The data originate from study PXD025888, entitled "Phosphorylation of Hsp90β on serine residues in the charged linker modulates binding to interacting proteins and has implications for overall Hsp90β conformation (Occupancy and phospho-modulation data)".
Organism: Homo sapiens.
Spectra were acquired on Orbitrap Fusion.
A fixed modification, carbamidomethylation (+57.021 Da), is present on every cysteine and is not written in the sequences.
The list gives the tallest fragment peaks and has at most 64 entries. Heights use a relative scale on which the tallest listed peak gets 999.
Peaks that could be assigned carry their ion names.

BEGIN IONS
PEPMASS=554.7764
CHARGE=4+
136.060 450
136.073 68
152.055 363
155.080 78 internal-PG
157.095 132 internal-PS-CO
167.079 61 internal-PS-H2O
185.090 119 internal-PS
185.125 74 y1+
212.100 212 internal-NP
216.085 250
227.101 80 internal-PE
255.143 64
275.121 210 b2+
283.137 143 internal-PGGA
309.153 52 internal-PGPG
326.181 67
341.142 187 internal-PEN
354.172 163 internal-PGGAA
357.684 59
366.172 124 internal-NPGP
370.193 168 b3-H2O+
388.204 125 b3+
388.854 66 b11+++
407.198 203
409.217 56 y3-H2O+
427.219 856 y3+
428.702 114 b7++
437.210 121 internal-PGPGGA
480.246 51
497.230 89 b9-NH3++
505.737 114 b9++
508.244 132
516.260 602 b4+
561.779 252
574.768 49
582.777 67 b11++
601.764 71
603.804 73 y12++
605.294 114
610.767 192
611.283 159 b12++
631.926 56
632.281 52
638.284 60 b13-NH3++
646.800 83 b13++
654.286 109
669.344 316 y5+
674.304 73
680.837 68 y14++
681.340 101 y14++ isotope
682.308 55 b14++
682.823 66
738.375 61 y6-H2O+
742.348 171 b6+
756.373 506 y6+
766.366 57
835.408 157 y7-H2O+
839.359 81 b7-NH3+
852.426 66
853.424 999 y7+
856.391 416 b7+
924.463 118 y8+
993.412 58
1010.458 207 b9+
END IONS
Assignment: HHLQPENPGPGGAAPSLEQNR(+10.01)
P(correct): 99%
Other possibilities: n/a
Molecular formula: C87[13C]6H144N28[15N]4O31 | Error: +0.3 ppm | Share of listed intensity explained: 72% | Precursor neutral mass: 2215.076 Da | Residues the ladder does not order: P5-E6, P8-G9, P10-G11, L17-E18, Q19-N20